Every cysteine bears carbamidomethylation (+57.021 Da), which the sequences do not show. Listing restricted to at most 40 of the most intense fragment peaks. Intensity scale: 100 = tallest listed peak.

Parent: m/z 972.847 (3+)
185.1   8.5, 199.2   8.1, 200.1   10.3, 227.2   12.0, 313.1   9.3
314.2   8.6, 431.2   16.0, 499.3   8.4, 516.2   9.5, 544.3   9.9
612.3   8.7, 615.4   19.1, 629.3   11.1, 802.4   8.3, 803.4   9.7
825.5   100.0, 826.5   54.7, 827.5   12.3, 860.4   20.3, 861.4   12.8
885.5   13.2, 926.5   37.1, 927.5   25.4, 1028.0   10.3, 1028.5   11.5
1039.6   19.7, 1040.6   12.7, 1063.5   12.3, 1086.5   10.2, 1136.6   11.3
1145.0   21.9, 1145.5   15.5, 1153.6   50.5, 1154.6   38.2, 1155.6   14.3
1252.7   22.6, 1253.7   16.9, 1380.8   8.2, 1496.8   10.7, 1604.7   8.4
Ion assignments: {"431.2": "y4", "544.3": "y5 +I", "615.4": "y6 +A", "825.5": "y8 +PI", "926.5": "y9 +T", "1039.6": "y10 +L", "1153.6": "y11 +N", "1252.7": "y12 +V", "1380.8": "y13 +K", "885.5": "y16 2+ +CID", "1028.0": "y19 2+ +IGD", "1063.5": "y20 2+ +A", "1145.0": "y21 2+ +Y", "516.2": "b5", "629.3": "b6 +I", "185.1": "b2-H2O", "313.1": "b3-H2O", "612.3": "b6-NH3", "499.3": "b5-NH3 or y14 3+", "1086.5": "b20-NH3 2+ or b20-H2O 2+", "1136.6": "y11-NH3 or y21-NH3 2+", "826.5": "y8 isotope", "927.5": "y9 isotope", "1040.6": "y10 isotope", "1154.6": "y11 isotope", "1253.7": "y12 isotope"}
Interpretation: TTQANIYAIGDCIDKVNLTPIAIAQGR [confident]
PTMs: only the fixed ones
Formula: C126H210N36O41S
Matched intensity: 78%
Cleavages seen: 14 of 26
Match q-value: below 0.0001
Source protein: Glutathione reductase (Tery_4747, Q10VM1)
Residues: 292-318
Species: Trichodesmium erythraeum
Observed mass: 2915.519 Da

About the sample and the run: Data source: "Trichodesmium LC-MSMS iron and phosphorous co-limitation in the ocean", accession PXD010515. The origin of the sample is Trichodesmium erythraeum IMS101. Proteins were cut into peptides with trypsin. Acquisition instrument: Orbitrap Fusion. Fragment tolerance: 0.5 m/z.